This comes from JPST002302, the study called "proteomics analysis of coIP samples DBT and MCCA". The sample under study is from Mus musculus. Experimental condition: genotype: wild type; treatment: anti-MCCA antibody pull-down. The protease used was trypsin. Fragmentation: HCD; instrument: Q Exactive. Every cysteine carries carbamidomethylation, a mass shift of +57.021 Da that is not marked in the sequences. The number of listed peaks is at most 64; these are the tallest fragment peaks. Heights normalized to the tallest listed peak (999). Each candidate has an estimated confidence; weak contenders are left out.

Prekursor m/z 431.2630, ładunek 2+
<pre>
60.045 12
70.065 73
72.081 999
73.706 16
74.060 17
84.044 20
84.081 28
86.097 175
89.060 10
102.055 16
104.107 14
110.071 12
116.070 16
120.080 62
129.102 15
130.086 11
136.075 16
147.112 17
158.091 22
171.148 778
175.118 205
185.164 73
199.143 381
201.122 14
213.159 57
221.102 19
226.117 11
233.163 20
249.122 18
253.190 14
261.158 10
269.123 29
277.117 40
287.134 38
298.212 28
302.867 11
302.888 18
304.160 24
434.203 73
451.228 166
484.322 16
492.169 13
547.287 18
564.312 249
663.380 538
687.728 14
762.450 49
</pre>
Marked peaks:
ion	m/z
y1	175.118
y2	304.160
y3	451.228
y4	564.312
y5	663.380
y6	762.450
b2	199.143
b3	298.212
y1-NH3	158.091
y2-NH3	287.134
y3-NH3	434.203
y4-NH3	547.287
a2	171.148
int(VL-CO)	185.164
int(VL)	213.159
int(LF-CO)	233.163
int(FE-CO)	249.122
int(LF)	261.158
int(FE)	277.117
Imm-V	72.081
Imm-E-H2O	84.044
Imm-L/I	86.097
Imm-E	102.055
Imm-F	120.080
Best candidate: VVVLFER
Estimated confidence: high
Alternative assignments: none found
Mods: none
Molecular formula: C41H68N10O10
Calculated mass: 860.5120 Da
Backbone bonds with an ion: 6 of 6
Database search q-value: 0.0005
Source protein: Pre-mRNA-processing factor 39 (Prpf39, Q8K2Z2)
Location: 370-376
Precursor neutral mass: 860.511 Da
Order not fixed by the main ion series: none